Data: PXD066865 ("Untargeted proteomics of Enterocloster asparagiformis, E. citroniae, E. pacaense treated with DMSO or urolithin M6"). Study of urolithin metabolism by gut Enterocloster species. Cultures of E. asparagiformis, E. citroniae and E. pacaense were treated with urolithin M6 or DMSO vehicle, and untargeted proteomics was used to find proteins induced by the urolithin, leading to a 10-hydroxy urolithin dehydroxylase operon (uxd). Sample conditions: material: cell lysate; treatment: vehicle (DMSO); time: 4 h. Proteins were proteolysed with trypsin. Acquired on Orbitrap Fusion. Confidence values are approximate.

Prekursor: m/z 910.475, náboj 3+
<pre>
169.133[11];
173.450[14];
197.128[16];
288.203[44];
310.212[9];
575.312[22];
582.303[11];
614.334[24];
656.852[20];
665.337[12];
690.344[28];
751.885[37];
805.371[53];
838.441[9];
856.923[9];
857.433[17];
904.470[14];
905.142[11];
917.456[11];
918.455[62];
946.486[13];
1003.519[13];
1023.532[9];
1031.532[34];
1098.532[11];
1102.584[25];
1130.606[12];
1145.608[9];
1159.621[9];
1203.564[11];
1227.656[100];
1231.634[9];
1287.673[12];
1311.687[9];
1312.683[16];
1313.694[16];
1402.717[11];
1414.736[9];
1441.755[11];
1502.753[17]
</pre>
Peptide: AAYSSGKPALGVGAGNTPVIIDDTADIR
ID confidence: almost certain
Other possibilities: -
Modifications: none
Calculated mass: 2728.4032 Da
Intensity explained: 73%
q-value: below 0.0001
Protein: Aldehyde-alcohol dehydrogenase (adhE, A0A3E2V859)
Protein positions: 209-236
Organism: Enterocloster citroniae
Observed mass: 2728.403 Da
Order not fixed by the main ion series: A1-K7, P8-L10, A14-G15, N16-T17, T24-D26, I27-R28
Peak identities: 288.20 = y2; 575.31 = y5; 690.34 = y6; 805.37 = y7; 918.46 = y8; 1031.53 = y9; 1130.61 = y10; 1227.66 = y11; 614.33 = y11++; 665.34 = b7; 946.49 = b10; 1003.52 = b11; 1102.58 = b12; 1159.62 = b13; 1287.67 = b15; 1502.75 = b17; 751.89 = b17++; 1311.69 = y12-NH3; 904.47 = p-H2O+++; 169.13 = PV-CO internal; 197.13 = PV internal; 310.21 = PVI internal